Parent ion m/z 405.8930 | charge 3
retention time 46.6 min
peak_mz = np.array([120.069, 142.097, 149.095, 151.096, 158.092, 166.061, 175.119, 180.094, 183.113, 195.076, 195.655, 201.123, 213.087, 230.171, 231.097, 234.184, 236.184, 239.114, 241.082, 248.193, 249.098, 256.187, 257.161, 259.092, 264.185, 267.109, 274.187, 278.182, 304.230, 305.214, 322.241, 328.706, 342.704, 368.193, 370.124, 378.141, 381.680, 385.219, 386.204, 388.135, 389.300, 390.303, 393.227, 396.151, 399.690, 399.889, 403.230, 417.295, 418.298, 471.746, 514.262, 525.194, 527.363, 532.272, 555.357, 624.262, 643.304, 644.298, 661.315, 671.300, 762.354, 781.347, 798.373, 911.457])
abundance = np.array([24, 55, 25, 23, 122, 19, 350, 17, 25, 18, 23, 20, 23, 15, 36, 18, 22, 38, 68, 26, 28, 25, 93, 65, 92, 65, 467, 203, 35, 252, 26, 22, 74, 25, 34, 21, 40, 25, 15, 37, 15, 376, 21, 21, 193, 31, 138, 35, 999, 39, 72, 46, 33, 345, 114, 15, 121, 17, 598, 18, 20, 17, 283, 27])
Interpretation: [TMTpro]-IHEEEVR, confident
Modifications: a TMTpro tag on the N-terminus
Molecular formula: C46[13C]7H87N13[15N]2O17
Explained intensity: 87%
Bond coverage: 6 of 6
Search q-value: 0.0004
Measured neutral mass: 1214.657 Da
Order taken from the database: none
Fragment matches: 175.119 (y(1)) | 274.187 (y(2)) | 403.230 (y(3)) | 532.272 (y(4)) | 661.315 (y(5)) | 798.373 (y(6)) | 399.690 (y(6)(2+)) | 418.298 (b(1)) | 555.357 (b(2)) | 278.182 (b(2)(2+)) | 342.704 (b(3)(2+)) | 471.746 (b(5)(2+)) | 158.092 (y(1)-NH3) | 257.161 (y(2)-NH3) | 385.219 (y(3)-H2O) | 386.204 (y(3)-NH3) | 514.262 (y(4)-H2O) | 643.304 (y(5)-H2O) | 781.347 (y(6)-NH3) | 390.303 (a(1)) | 527.363 (a(2)) | 399.889 (prec-H2O(3+)) | 231.097 (internal EE-CO) | 239.114 (internal HE-CO) | 241.082 (internal EE-H2O) | 249.098 (internal HE-H2O) | 259.092 (internal EE) | 267.109 (internal HE) | 370.124 (internal EEE-H2O) | 378.141 (internal HEE-H2O) | 388.135 (internal EEE) | 396.151 (internal HEE) | 525.194 (internal HEEE) | 305.214 (intact tag)

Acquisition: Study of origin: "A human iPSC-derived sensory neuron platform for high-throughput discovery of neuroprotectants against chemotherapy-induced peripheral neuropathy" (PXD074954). The biological source of the sample is Homo sapiens. The study builds a human iPSC-derived sensory neuron model of paclitaxel-induced axon degeneration and screens kinase inhibitors for neuroprotection, identifying STE20 kinases (MAP4K4, MINK1, TNIK) as targets. This dataset holds the 24 high-pH reversed-phase fractions of one TMTpro 18plex phosphoproteome multiplex, in which the compared conditions are mixed within each run. Sample details: run type: fraction series; extract: Fe-NTA phosphopeptide enrichment; fraction: 21. Enzyme used for proteolysis: trypsin. Acquired on Orbitrap Ascend with HCD.